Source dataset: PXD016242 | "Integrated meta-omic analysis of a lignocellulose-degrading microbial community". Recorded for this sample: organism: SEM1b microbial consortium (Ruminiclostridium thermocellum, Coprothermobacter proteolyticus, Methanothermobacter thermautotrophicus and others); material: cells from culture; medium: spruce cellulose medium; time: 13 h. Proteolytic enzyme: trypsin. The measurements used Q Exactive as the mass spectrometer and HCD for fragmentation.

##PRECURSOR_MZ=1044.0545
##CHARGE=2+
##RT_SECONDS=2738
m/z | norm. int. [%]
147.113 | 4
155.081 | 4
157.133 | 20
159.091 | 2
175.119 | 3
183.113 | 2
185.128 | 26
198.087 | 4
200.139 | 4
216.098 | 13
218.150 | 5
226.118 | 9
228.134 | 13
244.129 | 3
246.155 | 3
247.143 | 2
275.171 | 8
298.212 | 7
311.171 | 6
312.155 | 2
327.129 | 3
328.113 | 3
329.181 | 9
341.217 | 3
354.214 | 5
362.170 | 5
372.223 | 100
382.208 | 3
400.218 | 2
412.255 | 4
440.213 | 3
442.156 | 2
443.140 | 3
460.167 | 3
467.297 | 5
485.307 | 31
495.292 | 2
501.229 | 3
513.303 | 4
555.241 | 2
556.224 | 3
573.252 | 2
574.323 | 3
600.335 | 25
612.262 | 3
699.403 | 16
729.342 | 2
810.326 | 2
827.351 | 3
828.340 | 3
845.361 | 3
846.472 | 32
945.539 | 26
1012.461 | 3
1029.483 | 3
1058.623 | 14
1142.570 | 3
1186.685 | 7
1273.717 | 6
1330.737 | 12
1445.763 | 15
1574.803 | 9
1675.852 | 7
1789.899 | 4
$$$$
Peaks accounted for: 147.11: y1 +K, 218.15: y2 +A, 275.17: y3 +G, 372.22: y4 +P, 485.31: y5 +L, 600.34: y6 +D, 699.40: y7 +V, 846.47: y8 +F, 945.54: y9 +V, 1058.62: y10 +I, 1186.69: y11 +Q, 1273.72: y12 +S, 1330.74: y13 +G, 1445.76: y14 +D, 1574.80: y15 +E, 1675.85: y16 +T, 1789.90: y17 +N, 185.13: b2 +AI, 298.21: b3 +L, 412.26: b4 +N, 513.30: b5 +T, 1029.48: b10, 1142.57: b11 +I, 200.14: y2-H2O, 354.21: y4-H2O, 495.29: b5-H2O, 1012.46: b10-NH3, 157.13: a2, 155.08: internal PG, 198.09: internal NT-H2O, 216.10: internal NT, 226.12: internal PGA, 228.13: internal LN, 247.14: internal VF, 311.17: internal LNT-H2O, 329.18: internal LNT, 341.22: internal ILN, 362.17: internal FVD, 460.17: internal NTED
First choice: AILNTEDGSQIVFVDLPGAK - secure
Mods: none
Elemental formula: C93H151N23O31
Calculated mass: 2086.0946 Da
Mass error: -0.1 ppm
Protein match: GTPase Era (era, B5Y7V1)
Protein positions: 48-67